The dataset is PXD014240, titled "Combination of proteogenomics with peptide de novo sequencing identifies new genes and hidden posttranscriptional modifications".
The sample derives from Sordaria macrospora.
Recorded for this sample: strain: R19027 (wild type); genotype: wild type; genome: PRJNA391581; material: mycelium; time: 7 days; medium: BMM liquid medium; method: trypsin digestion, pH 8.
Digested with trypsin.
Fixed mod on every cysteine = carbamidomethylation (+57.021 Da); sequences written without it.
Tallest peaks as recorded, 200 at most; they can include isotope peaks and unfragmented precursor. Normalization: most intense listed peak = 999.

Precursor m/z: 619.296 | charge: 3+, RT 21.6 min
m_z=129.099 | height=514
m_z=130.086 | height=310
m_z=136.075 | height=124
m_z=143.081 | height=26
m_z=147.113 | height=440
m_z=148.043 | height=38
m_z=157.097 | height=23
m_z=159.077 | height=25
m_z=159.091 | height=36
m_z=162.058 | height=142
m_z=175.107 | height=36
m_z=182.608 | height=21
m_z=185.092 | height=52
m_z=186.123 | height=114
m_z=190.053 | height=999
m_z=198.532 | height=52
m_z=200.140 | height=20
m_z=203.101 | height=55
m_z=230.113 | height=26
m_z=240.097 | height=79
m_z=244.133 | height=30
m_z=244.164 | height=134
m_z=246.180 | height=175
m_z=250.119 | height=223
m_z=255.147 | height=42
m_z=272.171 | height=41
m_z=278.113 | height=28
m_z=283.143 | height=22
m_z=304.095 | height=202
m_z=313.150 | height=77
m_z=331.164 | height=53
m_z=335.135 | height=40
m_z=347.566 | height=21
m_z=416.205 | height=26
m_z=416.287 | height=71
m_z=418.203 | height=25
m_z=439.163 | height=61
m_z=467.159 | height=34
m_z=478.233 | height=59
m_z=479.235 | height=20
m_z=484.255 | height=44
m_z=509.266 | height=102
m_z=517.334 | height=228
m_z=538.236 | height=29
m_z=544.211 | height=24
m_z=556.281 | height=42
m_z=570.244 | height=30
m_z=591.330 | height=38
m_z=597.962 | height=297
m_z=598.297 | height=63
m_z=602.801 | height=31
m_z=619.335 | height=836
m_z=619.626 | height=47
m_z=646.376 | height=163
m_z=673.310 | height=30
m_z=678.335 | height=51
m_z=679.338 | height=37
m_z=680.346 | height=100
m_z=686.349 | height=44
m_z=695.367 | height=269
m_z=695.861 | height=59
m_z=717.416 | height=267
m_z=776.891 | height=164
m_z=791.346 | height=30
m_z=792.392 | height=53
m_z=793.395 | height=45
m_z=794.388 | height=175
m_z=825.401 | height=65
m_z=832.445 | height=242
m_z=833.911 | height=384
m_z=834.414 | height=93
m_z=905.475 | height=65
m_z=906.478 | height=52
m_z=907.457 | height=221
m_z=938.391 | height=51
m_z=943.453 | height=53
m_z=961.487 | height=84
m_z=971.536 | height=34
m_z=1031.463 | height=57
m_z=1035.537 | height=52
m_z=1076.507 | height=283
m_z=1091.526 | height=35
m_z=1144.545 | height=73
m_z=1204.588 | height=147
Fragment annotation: y1 +K at 147.113, y2 +V at 246.180, y4 +GL at 416.287, y5 +T at 517.334, y6 +E at 646.376, y7 +A at 717.416, y8 +D at 832.445, y9 +E at 961.487, y10 +D at 1076.507, y11 +K at 1204.588, y11^2+ at 602.801, y13^2+ +GK at 695.367, y14^2+ +Y at 776.891, y15^2+ +N at 833.911, y15^3+ at 556.281, b1 +[Acetyl]-M[Oxidation] at 190.053, b2 +N at 304.095, b3 +Y at 467.159, b9^2+ at 570.244, y1-17 at 130.086, y13-18^2+ at 686.349, y15-17^2+ at 825.401, b2-64 at 240.097, a1 at 162.058, a3 at 439.163, prec-64^3+ at 597.962, int TG at 159.077, int GK at 186.123, int NY-28 at 250.119, int NY at 278.113, int NYG at 335.135, immonium Y at 136.075, prec-64^3+ isotope at 598.297, y15^2+ isotope at 834.414
Rank 1: [Acetyl]-M[Oxidation]NYGKKDEDAETGLVK, 99%
Molecular formula: C78H126N20O30S; Explained intensity: 61%; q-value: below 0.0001; Protein match: Coatomer subunit gamma (SMACR_05435, A0A8S8ZPL8); Protein positions: 1-16; Taxon: Sordaria macrospora; Order taken from the database: G4-K5, G13-L14
Likely interfering peptide: TTQLNSISM[Oxidation]PK/2 at m/z 618.32, with b2 at 203.101, y2 at 244.164, b3 at 331.164, y4 at 478.233, y7 at 792.392, y8 at 905.475